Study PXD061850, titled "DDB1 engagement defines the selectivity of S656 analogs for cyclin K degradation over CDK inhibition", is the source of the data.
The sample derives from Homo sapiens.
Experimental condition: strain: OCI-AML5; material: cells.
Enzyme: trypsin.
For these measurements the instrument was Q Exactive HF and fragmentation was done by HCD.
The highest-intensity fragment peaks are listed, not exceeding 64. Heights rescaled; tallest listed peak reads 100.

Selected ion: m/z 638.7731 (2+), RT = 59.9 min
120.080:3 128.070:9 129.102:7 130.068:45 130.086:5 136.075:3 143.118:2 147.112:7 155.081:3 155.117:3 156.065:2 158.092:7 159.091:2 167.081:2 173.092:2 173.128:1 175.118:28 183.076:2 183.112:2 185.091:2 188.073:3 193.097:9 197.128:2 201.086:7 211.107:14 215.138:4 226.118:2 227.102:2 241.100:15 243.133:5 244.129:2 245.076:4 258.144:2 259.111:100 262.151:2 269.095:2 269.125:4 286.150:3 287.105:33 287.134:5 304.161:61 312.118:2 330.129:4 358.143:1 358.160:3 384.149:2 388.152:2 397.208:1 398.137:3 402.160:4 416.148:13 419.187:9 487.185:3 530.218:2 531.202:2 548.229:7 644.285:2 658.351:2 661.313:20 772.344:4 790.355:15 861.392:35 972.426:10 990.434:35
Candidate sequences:
#1 (+26)-EMEAELEDER (0.90)
Modified residues: an acetaldehyde adduct on the N-terminus | Calculated monoisotopic mass: 1275.5289 Da | Mass error: +2.2 ppm | Explained intensity: 75% | Cleavages seen: 9 of 9 | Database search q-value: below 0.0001
Explained peaks: 175.12 -> y1, 304.16 -> y2, 419.19 -> y3, 548.23 -> y4, 661.31 -> y5, 790.36 -> y6, 861.39 -> y7, 990.43 -> y8, 156.07 -> b1, 287.11 -> b2, 416.15 -> b3, 487.19 -> b4, 158.09 -> y1-NH3, 286.15 -> y2-H2O, 287.13 -> y2-NH3, 402.16 -> y3-NH3, 530.22 -> y4-H2O, 531.20 -> y4-NH3, 644.29 -> y5-NH3, 772.34 -> y6-H2O, 972.43 -> y8-H2O, 269.10 -> b2-H2O, 398.14 -> b3-H2O, 128.07 -> a1, 259.11 -> a2, 388.15 -> a3, 173.09 -> EA-CO internal, 183.08 -> EA-H2O internal, 201.09 -> EA internal, 215.14 -> EL-CO internal, 243.13 -> EL internal, 245.08 -> ED internal, 312.12 -> EAE-H2O internal, 330.13 -> EAE internal, 358.16 -> LED internal